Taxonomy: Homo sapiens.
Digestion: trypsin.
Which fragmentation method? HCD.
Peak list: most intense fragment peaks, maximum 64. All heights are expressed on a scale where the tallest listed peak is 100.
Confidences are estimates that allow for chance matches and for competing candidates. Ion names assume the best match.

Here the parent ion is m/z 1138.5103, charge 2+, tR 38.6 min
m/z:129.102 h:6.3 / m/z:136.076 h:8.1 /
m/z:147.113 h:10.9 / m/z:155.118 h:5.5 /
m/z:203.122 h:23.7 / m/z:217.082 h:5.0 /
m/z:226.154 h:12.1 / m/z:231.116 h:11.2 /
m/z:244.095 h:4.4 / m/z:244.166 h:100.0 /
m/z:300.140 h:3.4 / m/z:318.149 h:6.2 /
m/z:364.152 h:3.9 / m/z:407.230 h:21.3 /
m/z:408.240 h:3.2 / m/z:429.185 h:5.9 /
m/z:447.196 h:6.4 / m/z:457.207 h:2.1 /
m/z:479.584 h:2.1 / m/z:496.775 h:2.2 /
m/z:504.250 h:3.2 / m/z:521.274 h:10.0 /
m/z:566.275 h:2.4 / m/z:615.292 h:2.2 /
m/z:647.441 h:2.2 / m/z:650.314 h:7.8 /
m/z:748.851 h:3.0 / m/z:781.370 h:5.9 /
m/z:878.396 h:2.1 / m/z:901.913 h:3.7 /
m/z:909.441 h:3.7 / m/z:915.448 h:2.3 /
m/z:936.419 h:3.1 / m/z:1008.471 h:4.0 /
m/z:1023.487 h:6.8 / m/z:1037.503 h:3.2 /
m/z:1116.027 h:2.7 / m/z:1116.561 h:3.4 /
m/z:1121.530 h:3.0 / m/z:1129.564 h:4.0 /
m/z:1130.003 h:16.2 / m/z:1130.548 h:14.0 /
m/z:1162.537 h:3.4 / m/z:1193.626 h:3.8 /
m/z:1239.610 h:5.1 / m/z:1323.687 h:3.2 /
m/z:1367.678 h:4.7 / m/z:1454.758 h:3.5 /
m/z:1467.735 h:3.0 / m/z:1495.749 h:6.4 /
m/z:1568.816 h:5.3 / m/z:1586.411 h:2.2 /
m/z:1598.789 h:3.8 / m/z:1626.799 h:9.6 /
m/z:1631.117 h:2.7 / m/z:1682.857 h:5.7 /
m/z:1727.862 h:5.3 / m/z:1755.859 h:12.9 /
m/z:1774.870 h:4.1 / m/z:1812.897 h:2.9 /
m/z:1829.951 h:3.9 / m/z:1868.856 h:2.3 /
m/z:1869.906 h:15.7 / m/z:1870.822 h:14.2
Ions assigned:
* 129.102 = y(1)-H2O
* 136.076 = imm(Y)
* 147.113 = y(1)
* 203.122 = a(2)
* 217.082 = int(SE)
* 226.154 = y(2)-H2O
* 231.116 = b(2)
* 244.095 = int(EN)
* 244.166 = y(2)
* 300.140 = b(3)-H2O
* 318.149 = b(3)
* 364.152 = int(SEF)
* 407.230 = y(3)
* 429.185 = b(4)-H2O
* 447.196 = b(4)
* 504.250 = y(4)-NH3
* 521.274 = y(4)
* 650.314 = y(5)
* 781.370 = y(6)
* 878.396 = b(14)²⁺
* 1130.003 = prec-NH3²⁺
First choice: VMSEFNNNFRQQMENYPK
Confidence in the match: near certain, 99%
Modified residues: none; Matched intensity: 57%; Protein match: CD63 antigen (CD63, P08962); Observed mass: 2275.006 Da; Order taken from the database: V1-M2, F5-Q12